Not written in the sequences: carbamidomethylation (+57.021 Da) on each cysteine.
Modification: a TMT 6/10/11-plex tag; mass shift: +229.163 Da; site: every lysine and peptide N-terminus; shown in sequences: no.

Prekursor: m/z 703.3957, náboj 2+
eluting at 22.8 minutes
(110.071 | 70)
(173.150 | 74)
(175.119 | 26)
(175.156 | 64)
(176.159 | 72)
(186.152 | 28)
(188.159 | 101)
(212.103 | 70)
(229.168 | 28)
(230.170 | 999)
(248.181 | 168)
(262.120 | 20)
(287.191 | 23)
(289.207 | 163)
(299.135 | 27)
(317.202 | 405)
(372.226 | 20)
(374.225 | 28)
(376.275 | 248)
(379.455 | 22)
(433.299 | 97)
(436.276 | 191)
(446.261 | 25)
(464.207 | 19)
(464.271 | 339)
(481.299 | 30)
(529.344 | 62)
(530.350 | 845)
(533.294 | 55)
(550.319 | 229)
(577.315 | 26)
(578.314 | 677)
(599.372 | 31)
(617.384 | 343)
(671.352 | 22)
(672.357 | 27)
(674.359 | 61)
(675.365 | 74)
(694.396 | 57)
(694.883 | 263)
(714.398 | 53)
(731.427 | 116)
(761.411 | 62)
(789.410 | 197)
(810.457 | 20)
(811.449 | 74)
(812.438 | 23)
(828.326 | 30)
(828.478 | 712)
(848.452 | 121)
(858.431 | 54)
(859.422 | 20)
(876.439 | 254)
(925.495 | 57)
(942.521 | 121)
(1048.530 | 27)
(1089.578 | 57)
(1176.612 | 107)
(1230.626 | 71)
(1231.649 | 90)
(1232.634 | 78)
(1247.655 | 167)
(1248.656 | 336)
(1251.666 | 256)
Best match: SFNPNSPGK, 0.99
Modifications: only the fixed ones | Matched intensity: 75% | Bonds covered: 8 of 8 | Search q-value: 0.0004 | Species: Homo sapiens | Observed mass: 1404.777 Da
Annotated peaks: cleaved tag = 230.170 | y3 = 530.350 | y6 = 828.478 | b3 = 578.314 | b1 = 317.202 | y4 = 617.384 | b2 = 464.271 | precursor-17^2 = 694.883 | b6 = 876.439 | y1 = 376.275 | a3 = 550.319 | b5 = 789.410 | a2 = 436.276 | a1 = 289.207 | y7 = 942.521 | a6 = 848.452 | y5 = 731.427 | y2 = 433.299 | b4 = 675.365 | y6-17 = 811.449 | internal-NP = 212.103 | a5 = 761.411 | y7-17 = 925.495 | precursor-18^2 = 694.396 | b6-18 = 858.431 | y5-17 = 714.398 | y4-18 = 599.372 | internal-PNS = 299.135 | b2-18 = 446.261 | internal-FN = 262.120 | b6-17 = 859.422

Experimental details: This one is from Homo sapiens. Synovial tissue lysed in SDT buffer (SDS, Tris, DTT), trypsin digestion, TMT labelling, high pH reversed-phase fractionation into fractions, LC-MS/MS on Q Exactive. Experimental condition: run type: fraction series; material: synovial tissue; mixed groups: rheumatoid arthritis pools and osteoarthritis pools; extract: high pH reversed-phase peptide fraction. Digest: trypsin. Spectra were recorded on Q Exactive using HCD fragmentation.